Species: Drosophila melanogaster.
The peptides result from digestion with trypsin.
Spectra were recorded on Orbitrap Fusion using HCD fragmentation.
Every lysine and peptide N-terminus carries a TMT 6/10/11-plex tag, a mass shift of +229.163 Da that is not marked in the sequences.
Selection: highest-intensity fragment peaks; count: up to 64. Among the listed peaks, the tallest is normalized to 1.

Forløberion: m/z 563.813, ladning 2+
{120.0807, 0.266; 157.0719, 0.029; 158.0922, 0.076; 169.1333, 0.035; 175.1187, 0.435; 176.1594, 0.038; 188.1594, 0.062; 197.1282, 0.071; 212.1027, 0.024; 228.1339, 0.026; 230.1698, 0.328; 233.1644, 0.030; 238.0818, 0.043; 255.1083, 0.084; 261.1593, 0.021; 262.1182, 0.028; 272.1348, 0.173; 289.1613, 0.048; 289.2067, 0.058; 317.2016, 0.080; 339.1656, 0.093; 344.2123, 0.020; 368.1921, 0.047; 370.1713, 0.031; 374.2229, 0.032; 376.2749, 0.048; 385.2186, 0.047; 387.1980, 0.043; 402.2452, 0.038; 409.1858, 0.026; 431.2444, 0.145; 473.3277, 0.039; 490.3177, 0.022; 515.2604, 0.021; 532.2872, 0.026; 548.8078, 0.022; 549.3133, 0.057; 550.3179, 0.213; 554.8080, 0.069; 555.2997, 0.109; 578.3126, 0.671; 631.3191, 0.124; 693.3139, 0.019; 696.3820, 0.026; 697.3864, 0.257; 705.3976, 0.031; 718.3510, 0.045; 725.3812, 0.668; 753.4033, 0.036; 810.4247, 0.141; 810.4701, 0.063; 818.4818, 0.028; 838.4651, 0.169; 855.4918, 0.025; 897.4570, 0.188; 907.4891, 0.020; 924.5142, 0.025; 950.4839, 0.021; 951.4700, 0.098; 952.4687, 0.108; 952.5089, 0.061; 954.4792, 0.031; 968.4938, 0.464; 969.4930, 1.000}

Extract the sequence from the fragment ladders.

The precursor's neutral mass is 1125.611 Da, given m/z 563.813 and charge 2+.

Here is the y series, read from the C-terminus and starting from water plus a proton (19.018):
y1 175.1187: +156.1009 = R
y2 289.1613: +114.0426 = N
y3 402.2452: +113.0839 = L/I
y4 549.3133: +147.0681 = F
y5 696.3820: +147.0687 = F
y6 753.4033: +57.0213 = G
y7 810.4247: +57.0214 = G
Whole peptide (MH+) minus the last y ion: 316.19 = S with the terminal +229.16

b ions: N-terminus first, starting mass one proton (1.007):
b1 317.2016: +316.1943 = S with the terminal +229.16
b2 374.2229: +57.0213 = G
b3 431.2444: +57.0215 = G
b4 578.3126: +147.0682 = F
b5 725.3812: +147.0686 = F
b6 838.4651: +113.0839 = L/I
b7 952.5089: +114.0438 = N
Mass difference, last b ion to MH+ minus H2O: 156.10 = R

The spectrum matches SGGFFLNR, whose calculated mass is 1125.613 Da. These steps cannot tell L from I.

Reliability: 0.99
Annotation:
| m/z | ion |
|---|---|
| 578.3126 | b4 |
| 725.3812 | b5 |
| 175.1187 | y1 |
| 230.1698 | intact tag |
| 120.0807 | immonium F |
| 697.3864 | a5 |
| 550.3179 | a4 |
| 272.1348 | y2-17 |
| 838.4651 | b6 |
| 431.2444 | b3 |
| 810.4247 | y7 |
| 555.2997 | precursor-17(2+) |
| 317.2016 | b1 |
| 158.0922 | y1-17 |
| 554.8080 | precursor-18(2+) |
| 810.4701 | a6 |
| 952.5089 | b7 |
| 289.2067 | a1 |
| 549.3133 | y4 |
| 289.1613 | y2 |
| 385.2186 | y3-17 |
| 402.2452 | y3 |
| 753.4033 | y6 |
| 374.2229 | b2 |
| 233.1644 | int FL-28 |
| 262.1182 | int GGF |
| 532.2872 | y4-17 |
| 409.1858 | int GGFF |
| 696.3820 | y5 |
| 228.1339 | int LN |
| 924.5142 | a7 |
| 261.1593 | int FL |